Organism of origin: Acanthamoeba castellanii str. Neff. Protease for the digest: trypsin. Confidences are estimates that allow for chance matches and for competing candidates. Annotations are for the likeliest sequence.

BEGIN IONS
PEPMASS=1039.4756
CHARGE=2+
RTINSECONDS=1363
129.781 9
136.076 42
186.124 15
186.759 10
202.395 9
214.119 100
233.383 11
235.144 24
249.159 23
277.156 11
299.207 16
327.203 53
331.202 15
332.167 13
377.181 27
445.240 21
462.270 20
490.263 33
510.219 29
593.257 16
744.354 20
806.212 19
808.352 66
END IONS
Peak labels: y4 (510.219); b3 (214.119); b4 (327.203); b5 (490.263); y5-CH4SO (593.257); y7-CH4SO (808.352); a3 (186.124); a4 (299.207); a5 (462.270); LY-CO internal (249.159); LY internal (277.156); imm(Y) (136.076)
Best hit: GGVLYVESGSASVSQM[Oxidation]SM[Oxidation]EK 60%